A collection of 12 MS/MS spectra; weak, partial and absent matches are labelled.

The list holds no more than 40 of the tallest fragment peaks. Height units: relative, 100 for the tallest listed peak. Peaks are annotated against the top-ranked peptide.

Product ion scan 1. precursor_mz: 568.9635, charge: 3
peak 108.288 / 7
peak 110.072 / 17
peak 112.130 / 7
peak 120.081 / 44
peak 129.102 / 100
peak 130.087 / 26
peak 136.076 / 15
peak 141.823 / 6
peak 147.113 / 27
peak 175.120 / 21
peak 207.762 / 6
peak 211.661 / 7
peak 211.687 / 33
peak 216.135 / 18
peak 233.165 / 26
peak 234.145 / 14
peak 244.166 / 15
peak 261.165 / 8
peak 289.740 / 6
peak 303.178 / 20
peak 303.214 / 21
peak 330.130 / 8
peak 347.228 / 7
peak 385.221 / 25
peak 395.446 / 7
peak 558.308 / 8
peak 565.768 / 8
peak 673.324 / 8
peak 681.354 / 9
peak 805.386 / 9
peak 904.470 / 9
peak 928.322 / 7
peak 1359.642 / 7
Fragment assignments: {"129.102": "y1-H2O", "130.087": "y1-NH3", "147.113": "y1", "216.135": "y2-H2O", "234.145": "y2", "330.130": "internal-VDD", "347.228": "y3", "385.221": "b3", "558.308": "y5-NH3", "565.768": "b10^2", "673.324": "b6", "805.386": "y7", "904.470": "y8"}
Sequence: RIN(+0.98)SNSKVDDVELSK
Match confidence: 90%
Close rivals: RINSN(+0.98)SKVDDVELSK - 5%
Same sequence; the site is what is uncertain.
Chemical formula: C70H121N21O28
Protein match: ATP-dependent Clp protease ATP-binding subunit ClpX (clpX, P50866)

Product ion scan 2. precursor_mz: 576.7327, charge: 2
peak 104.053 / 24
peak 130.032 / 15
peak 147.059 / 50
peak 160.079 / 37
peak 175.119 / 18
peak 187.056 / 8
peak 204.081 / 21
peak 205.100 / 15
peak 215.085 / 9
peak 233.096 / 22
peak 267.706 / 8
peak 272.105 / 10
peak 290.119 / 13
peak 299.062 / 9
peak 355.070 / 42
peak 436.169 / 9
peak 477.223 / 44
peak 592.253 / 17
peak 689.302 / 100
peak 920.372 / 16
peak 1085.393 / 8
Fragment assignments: {"104.053": "imm. M", "175.119": "y1", "205.100": "a2", "215.085": "b2-H2O", "233.096": "b2", "272.105": "b3-H2O", "290.119": "b3", "477.223": "y4", "592.253": "y5", "689.302": "y6", "920.372": "y8"}
Sequence: MTGC[+71.0371]PN[+0.9840]GC[+71.0371]AR
Match confidence: 90%
Protein match: Sulfite reductase [NADPH] hemoprotein beta-component (cysI, O32213)

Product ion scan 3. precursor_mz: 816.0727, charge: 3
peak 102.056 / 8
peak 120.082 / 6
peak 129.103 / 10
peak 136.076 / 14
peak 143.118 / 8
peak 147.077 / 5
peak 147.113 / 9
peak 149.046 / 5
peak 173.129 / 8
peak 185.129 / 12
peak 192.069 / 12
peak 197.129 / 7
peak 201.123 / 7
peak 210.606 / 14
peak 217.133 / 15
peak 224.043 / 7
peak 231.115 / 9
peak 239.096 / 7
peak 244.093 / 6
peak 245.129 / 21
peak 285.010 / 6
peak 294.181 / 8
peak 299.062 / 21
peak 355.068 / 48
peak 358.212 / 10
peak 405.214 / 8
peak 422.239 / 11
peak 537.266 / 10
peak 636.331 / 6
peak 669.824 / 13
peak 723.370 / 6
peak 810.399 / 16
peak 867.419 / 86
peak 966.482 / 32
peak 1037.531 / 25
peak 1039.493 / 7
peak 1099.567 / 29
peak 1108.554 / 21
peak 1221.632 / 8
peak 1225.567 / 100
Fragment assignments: {"102.056": "imm. E", "120.082": "imm. F", "129.103": "y1-H2O", "147.113": "y1", "185.129": "internal-IA", "217.133": "a2", "244.093": "internal-DQ", "245.129": "b2", "294.181": "y2", "358.212": "b3", "405.214": "y3-NH3", "422.239": "y3", "537.266": "y4", "636.331": "y5", "669.824": "b12^2", "723.370": "y6", "810.399": "y7", "867.419": "y8", "966.482": "y9", "1037.531": "y10", "1039.493": "b9", "1108.554": "y11", "1221.632": "y12", "1225.567": "b11"}
Sequence: PFILGHEC[+71.0371]AGEIAAVGSSVDQFK
Match confidence: 90%
Protein match: Sorbitol dehydrogenase (gutB, Q06004)

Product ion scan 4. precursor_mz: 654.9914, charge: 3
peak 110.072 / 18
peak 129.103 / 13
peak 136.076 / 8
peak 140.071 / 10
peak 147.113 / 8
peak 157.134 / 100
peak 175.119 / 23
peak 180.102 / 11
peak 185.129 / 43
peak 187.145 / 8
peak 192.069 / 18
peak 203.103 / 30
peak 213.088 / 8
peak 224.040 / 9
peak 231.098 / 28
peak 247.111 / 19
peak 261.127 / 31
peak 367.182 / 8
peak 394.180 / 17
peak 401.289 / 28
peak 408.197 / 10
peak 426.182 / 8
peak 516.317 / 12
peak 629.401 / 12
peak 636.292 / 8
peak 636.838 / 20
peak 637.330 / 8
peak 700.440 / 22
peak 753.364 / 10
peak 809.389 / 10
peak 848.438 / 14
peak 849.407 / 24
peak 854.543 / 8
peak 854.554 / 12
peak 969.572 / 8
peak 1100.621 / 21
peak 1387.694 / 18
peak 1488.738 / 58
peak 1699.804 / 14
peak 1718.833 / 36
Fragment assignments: {"110.072": "imm. H", "129.103": "y1-H2O", "136.076": "imm. Y", "147.113": "y1", "261.127": "y2-NH3", "636.838": "y11-H2O^2", "637.330": "y11-NH3^2", "753.364": "b6-H2O", "849.407": "y7"}
Sequence: EYEHIVQTIDVDELMK at M+1
Match confidence: 60%

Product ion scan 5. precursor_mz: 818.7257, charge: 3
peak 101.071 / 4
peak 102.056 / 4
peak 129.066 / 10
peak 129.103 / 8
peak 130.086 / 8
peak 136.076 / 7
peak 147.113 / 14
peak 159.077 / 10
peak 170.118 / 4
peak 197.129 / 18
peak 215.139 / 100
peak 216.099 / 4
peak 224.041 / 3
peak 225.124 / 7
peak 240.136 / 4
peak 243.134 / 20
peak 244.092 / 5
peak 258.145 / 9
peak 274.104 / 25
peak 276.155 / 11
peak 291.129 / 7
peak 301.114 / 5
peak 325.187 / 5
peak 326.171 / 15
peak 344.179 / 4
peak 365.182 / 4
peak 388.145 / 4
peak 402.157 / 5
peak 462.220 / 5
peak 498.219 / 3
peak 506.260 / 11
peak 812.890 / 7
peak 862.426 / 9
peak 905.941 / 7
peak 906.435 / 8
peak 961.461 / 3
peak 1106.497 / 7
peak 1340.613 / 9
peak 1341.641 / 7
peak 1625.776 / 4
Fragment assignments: {"101.071": "imm. Q", "102.056": "a1", "129.103": "y1-H2O", "130.086": "y1-NH3", "136.076": "imm. Y", "147.113": "y1", "159.077": "internal-TG", "215.139": "a2", "216.099": "internal-QS", "225.124": "b2-H2O", "243.134": "b2", "244.092": "internal-DQ", "258.145": "y2-H2O", "274.104": "internal-TGD", "276.155": "y2", "301.114": "internal-GDQ", "326.171": "b3-H2O", "344.179": "b3", "388.145": "internal-GDQS", "462.220": "y4", "498.219": "b5-H2O", "812.890": "y14^2", "862.426": "y7", "905.941": "y16^2", "906.435": "y16^2+i", "961.461": "y17-NH3^2", "1340.613": "y11"}
Sequence: EITGDQSVNGITYVDRE(+14.02)TGEEK
Match confidence: 20%
Close rivals: EITGDQSVNGITYVDR(+14.02)ETGEEK - 15%; EITGDQSVNGITYVD(+14.02)RETGEEK - 5%
Same sequence; the site is what is uncertain.

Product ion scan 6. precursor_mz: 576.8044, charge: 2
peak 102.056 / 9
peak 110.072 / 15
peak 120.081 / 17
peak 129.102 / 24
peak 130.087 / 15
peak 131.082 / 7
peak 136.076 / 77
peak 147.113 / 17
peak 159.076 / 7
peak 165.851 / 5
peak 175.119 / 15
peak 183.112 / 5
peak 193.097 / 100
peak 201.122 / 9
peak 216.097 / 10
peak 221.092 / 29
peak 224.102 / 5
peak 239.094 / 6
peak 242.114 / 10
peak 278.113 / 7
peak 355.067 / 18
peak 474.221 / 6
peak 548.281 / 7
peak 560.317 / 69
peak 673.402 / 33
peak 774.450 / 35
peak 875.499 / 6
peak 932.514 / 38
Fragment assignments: {"131.082": "internal-GT-CO", "136.076": "imm. Y", "159.076": "internal-GT", "183.112": "internal-SL-H2O", "193.097": "a2", "201.122": "internal-SL", "221.092": "b2", "278.113": "b3", "560.317": "y5", "673.402": "y6", "774.450": "y7", "875.499": "y8", "932.514": "y9"}
Sequence: GYGTTLGNSLR(+14.02)
Match confidence: 30%

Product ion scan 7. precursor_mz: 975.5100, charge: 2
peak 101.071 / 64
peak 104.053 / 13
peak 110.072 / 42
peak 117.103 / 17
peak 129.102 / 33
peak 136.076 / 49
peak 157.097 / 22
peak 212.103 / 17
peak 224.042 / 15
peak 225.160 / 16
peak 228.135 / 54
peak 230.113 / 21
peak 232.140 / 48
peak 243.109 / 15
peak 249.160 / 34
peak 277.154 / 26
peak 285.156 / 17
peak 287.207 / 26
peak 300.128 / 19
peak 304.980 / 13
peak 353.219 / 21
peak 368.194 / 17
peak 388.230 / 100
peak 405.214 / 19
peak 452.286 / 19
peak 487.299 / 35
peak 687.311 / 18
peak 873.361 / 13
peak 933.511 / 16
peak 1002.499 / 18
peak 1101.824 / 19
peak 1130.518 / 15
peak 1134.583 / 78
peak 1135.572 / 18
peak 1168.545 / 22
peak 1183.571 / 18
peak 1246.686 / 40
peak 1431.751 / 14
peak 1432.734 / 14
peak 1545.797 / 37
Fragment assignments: {"101.071": "imm. Q", "136.076": "imm. Y", "232.140": "y2", "249.160": "a2", "277.154": "b2", "300.128": "internal-QNG", "388.230": "y4", "405.214": "b3", "487.299": "y5", "687.311": "b6-NH3", "933.511": "y9", "1246.686": "y12", "1431.751": "y14", "1545.797": "y15"}
Sequence: LYQNGQIGE(+14.02)EFAVVGVGR
Match confidence: 35%

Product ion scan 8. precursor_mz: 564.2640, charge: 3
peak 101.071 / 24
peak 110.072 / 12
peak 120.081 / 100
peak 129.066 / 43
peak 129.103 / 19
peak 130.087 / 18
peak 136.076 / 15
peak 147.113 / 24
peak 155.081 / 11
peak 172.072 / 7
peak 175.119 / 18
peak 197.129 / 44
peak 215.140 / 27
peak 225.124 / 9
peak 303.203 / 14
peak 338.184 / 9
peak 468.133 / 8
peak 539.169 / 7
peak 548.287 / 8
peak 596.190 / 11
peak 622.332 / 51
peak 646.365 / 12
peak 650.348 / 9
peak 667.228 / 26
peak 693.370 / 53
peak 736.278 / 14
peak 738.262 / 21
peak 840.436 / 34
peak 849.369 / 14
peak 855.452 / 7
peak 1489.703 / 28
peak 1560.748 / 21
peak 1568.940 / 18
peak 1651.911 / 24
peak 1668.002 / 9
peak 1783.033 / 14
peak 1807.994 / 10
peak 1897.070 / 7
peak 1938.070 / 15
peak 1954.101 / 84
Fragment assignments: {"101.071": "a2", "120.081": "imm. F", "129.066": "b2", "136.076": "imm. Y", "172.072": "internal-GN", "175.119": "y1", "338.184": "y2", "548.287": "y4-NH3", "596.190": "b7", "622.332": "y5", "667.228": "b8", "693.370": "y6", "738.262": "b9", "840.436": "y7"}
Sequence: GAAGGEEAALFAGNLYR with an aluminium ion in place of three protons (+23.958 Da) (unlocalised)
Match confidence: 90%
Protein match: Peptide chain release factor 1 (prfA, P45872)

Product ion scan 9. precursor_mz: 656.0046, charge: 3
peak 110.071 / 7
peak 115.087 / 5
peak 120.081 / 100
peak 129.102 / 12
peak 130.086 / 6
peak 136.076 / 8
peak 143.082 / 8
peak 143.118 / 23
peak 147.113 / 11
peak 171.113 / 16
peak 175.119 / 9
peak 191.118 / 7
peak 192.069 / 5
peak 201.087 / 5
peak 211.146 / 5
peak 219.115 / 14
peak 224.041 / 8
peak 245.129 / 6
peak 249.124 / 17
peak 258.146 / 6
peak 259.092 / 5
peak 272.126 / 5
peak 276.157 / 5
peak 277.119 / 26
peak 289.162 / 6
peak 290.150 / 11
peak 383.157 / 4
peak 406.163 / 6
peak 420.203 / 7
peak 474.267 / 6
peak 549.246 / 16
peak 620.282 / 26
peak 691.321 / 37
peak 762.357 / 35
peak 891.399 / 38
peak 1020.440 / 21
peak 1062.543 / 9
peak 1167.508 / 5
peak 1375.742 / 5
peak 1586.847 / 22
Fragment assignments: {"120.081": "imm. F", "129.102": "y1-H2O", "130.086": "y1-NH3", "147.113": "y1"}
Sequence: QFRQIFNSDVLNDELK
Match confidence: 15%
Close rivals: E(+14.02)SDAILREEIANHGLER - 5%; ESDAILRE(+14.02)EIANHGLER - 5%; ESDAILREE(+14.02)IANHGLER - 5%

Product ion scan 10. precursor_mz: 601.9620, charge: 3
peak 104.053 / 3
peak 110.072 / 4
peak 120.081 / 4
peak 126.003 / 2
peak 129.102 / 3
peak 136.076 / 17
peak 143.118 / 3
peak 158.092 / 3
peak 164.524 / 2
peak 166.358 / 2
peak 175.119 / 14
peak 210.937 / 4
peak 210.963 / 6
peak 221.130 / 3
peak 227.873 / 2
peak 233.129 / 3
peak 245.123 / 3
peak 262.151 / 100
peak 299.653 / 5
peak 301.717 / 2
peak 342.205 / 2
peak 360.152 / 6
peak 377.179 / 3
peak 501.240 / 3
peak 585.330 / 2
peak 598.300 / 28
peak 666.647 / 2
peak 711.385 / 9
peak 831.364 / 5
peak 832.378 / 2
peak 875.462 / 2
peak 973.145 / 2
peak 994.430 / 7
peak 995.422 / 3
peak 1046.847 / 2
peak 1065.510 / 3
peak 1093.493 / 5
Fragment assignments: {"104.053": "imm. M", "136.076": "imm. Y", "158.092": "y1-NH3", "175.119": "y1", "299.653": "y4^2", "501.240": "y3", "598.300": "y4", "711.385": "y5", "831.364": "b7", "994.430": "b8", "1065.510": "a9", "1093.493": "b9"}
Sequence: ALDREMDYVLPYYR
Match confidence: 90%
Chemical formula: C82H122N20O24S
Protein match: 2-oxoisovalerate dehydrogenase subunit alpha (bfmBAA, P37940)

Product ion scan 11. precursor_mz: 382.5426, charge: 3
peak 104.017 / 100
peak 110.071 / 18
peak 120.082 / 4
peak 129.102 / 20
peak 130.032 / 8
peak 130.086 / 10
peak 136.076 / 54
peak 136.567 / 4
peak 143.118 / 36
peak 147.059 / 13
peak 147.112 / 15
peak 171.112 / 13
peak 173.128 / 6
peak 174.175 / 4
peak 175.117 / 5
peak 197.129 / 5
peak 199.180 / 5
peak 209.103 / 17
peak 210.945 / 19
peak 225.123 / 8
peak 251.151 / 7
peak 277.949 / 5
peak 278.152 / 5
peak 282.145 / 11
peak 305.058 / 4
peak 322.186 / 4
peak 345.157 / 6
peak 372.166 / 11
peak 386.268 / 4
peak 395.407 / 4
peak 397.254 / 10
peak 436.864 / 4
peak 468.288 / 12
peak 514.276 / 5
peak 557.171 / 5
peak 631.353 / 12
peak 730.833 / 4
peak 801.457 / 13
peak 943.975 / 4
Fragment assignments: {"110.071": "imm. H", "129.102": "y1-H2O", "130.086": "y1-NH3", "136.076": "imm. Y", "147.059": "a1", "147.112": "y1", "322.186": "internal-AHL", "345.157": "b3", "372.166": "internal-YAH", "397.254": "y3", "468.288": "y4", "631.353": "y5", "801.457": "y7"}
Sequence: C[+71.0371]GIGLYAHLK
Match confidence: 90%
Protein match: Glutamate synthase [NADPH] large chain (gltA, P39812)

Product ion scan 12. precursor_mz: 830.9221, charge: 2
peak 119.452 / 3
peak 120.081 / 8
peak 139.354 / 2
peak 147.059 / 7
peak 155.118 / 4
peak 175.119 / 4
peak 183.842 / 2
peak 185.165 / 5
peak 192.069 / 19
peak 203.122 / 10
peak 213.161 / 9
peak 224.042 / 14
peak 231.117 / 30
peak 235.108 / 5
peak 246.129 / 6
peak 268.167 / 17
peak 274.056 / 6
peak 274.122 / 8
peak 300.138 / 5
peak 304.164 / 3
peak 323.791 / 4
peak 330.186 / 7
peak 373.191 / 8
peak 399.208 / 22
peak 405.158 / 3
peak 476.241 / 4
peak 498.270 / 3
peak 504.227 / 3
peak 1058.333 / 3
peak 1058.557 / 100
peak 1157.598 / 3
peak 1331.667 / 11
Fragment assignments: {"175.119": "y1", "203.122": "a2", "231.117": "b2", "246.129": "internal-VC[+71.0371]-CO", "274.122": "internal-VC[+71.0371]", "304.164": "y2", "330.186": "b3", "373.191": "internal-VC[+71.0371]V", "476.241": "a4", "504.227": "b4", "1058.557": "b10", "1157.598": "y11", "1331.667": "y12"}
Sequence: VMVC[+71.0371]VPSGITAVEER
Match confidence: 75%

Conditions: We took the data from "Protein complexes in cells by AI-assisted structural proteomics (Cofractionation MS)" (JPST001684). Sample species: Bacillus subtilis subsp. subtilis str. 168. The peptides come from proteins digested with trypsin. MS/MS acquired on Q Exactive.